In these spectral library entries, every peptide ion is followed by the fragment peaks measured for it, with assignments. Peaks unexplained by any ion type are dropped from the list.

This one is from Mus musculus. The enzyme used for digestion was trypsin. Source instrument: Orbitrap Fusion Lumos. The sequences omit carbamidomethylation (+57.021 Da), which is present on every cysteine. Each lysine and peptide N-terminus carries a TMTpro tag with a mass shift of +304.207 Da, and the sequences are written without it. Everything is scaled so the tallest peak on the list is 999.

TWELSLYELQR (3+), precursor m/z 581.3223
102.056 200 immonium E
136.077 432 immonium Y
159.093 139 immonium W
173.130 221 internal LS-CO
175.120 295 y1
201.125 79 internal LS
286.154 154 y2-NH3
293.115 138 internal YE
305.217 168 intact tag
406.262 312 b1
416.264 275 y3
545.306 222 y4
592.343 389 b2
693.396 196 a3
708.370 619 y5
721.390 999 b3
821.458 185 y6
834.464 73 b4
903.500 181 b5-H2O
908.489 308 y7
921.502 123 b5
1021.582 118 y8
Certainty: high

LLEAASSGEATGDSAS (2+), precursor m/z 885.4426
159.077 220 y2-H2O
173.094 100 internal AT
187.073 145 internal GE
242.079 86 internal GDS-H2O
246.114 76 y3-H2O
256.094 86 internal SGE-H2O
260.089 83 internal GDS
274.105 282 internal SGE
305.217 136 intact tag
390.306 160 a1
418.302 484 b1
531.386 256 b2
660.428 740 b3
731.466 999 b4
802.503 864 b5
871.527 113 b6-H2O
889.535 294 b6
958.546 117 b7-H2O
976.574 112 b7
1033.582 99 b8
1162.638 278 b9
1233.685 111 b10
Certainty: high

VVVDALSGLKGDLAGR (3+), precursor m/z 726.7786
175.121 366 y1
305.219 486 intact tag
376.289 220 a1
404.283 490 b1
416.264 999 y4
503.354 397 b2
588.310 131 y6
602.417 202 b3
717.450 561 b4
731.439 131 y12++
788.488 304 b5
1190.736 130 y9
1277.761 210 y10
Certainty: high

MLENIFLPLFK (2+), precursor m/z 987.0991
120.081 194 immonium F
211.146 128 internal LP
305.216 331 intact tag
436.256 466 b1
451.323 401 y1
549.340 259 b2
598.393 252 y2
678.386 291 b3
792.426 999 b4
808.531 926 y4
877.518 181 a5
905.508 635 b5
921.612 122 y5
1024.588 180 a6
1052.585 500 b6
1165.651 133 b7
Certainty: high